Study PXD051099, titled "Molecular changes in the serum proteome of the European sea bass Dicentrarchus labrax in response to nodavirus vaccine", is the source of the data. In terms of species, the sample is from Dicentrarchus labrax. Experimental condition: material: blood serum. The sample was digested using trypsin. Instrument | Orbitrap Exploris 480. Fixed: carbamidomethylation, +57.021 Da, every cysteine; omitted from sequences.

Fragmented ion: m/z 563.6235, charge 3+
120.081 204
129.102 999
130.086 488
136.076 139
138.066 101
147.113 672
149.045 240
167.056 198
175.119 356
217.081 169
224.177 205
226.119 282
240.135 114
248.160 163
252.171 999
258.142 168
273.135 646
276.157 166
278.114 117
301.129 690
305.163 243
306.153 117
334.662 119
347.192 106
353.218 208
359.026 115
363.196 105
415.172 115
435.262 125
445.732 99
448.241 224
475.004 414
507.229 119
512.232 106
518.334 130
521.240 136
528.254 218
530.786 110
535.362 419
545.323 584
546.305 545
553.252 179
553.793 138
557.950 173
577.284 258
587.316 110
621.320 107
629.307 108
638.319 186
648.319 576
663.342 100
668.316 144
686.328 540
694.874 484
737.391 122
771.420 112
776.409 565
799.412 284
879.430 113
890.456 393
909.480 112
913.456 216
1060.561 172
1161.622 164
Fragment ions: 147.11 = y1+ +K, 276.16 = y2+ +E, 347.19 = y3+ +A, 448.24 = y4+ +T, 577.28 = y5+ +E, 648.32 = y6+ +A, 776.41 = y7+ +K, 890.46 = y8+ +N, 445.73 = y8++, 1060.56 = y10+ +GL, 530.79 = y10++, 1161.62 = y11+ +T, 694.87 = y14++ +GGL, 301.13 = b2+ +HY, 415.17 = b4+ +GG, 528.25 = b5+ +L, 629.31 = b6+ +T, 686.33 = b7+ +G, 799.41 = b8+ +L, 913.46 = b9+ +N, 621.32 = b12++ +KAE, 129.10 = y1-H2O+, 130.09 = y1-NH3+, 258.14 = y2-H2O+, 306.15 = b6-H2O++, 668.32 = b7-H2O+, 334.66 = b7-H2O++, 273.14 = a2+, 771.42 = a8+, 557.95 = p-NH3+++, 278.11 = int. YGG, 136.08 = immonium Y
Proposed sequence: HYGGLTGLNKAETAEK
How sure: 0.99
PTMs: none
Chemical formula: C73H117N21O25
Error: -2.5 ppm
Intensity explained: 56%
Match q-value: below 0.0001
Measured neutral mass: 1687.849 Da
Stretches of unproven order: H1-Y2